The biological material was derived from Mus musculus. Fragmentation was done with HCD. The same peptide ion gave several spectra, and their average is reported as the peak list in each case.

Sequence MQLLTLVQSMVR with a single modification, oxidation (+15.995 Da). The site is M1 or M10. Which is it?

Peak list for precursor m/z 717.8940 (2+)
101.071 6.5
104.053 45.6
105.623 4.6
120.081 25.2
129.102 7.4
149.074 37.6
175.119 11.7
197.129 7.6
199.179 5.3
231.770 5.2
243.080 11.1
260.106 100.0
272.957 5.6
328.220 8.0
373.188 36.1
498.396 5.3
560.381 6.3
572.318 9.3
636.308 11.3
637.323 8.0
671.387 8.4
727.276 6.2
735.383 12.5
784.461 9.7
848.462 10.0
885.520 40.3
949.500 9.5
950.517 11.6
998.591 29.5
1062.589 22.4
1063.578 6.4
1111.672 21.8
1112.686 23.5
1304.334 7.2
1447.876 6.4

The site that agrees with b2 at 260.106, b3 at 373.188 and y9 at 1062.589 is M10 and not M1. Site assignment: M10 (MQLLTLVQSM(+15.99)VR).

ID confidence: 0.99
Peak identities:
  101.071 imm. Q
  104.053 imm. M
  175.119 y1
  243.080 b2-NH3
  260.106 b2
  328.220 internal LLT
  373.188 b3
  572.318 y5-CH4SO
  636.308 y5
  671.387 y6-CH4SO
  735.383 y6
  784.461 y7-CH4SO
  848.462 y7
  885.520 y8-CH4SO
  949.500 y8
  998.591 y9-CH4SO
  1062.589 y9
  1063.578 y9 M+1
  1111.672 y10-CH4SO
  1112.686 y10-CH4SO M+1